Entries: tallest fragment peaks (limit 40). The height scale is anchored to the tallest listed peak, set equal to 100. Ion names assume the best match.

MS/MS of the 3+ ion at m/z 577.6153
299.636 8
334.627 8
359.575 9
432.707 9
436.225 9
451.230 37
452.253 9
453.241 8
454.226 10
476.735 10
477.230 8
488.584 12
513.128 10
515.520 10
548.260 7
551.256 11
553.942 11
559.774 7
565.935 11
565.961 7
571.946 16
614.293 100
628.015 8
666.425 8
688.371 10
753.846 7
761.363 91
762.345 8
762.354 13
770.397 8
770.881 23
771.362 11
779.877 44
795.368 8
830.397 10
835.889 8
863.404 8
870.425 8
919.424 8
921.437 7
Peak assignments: y(3) +EFR (451.230) | y(4) +Y (614.293) | y(5) +F (761.363) | y(7) +GT (919.424) | y(13)++ (779.877) | y(14)++ +T (830.397) | y(13)-NH3++ (771.362) | b(8)-NH3 (795.368) | b(10)-H2O++ (476.735) | b(10)-NH3++ (477.230)
What it could be:
1) ATGPRQSNGTFYEFR 0.90
Elemental formula: C76H111N23O24
Precursor mass error: +3.9 ppm
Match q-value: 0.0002
From protein: Protein NipSnap homolog 3B (Nipsnap3b, Q9CQE1)
Residues: 26-40
Taxon: Mus musculus
Neutral mass: 1729.824 Da

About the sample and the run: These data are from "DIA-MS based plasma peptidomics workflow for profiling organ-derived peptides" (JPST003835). Organism of origin: Mus musculus. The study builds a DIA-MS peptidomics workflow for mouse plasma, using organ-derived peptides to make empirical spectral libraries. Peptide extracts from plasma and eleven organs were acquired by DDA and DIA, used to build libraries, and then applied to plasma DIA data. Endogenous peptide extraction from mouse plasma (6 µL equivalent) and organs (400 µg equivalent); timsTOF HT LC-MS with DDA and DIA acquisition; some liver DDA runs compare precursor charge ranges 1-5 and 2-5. Sample details: material: liver; extract: endogenous peptide extract. Enzyme: none (no digestion step). Instrument of acquisition: timsTOF HT.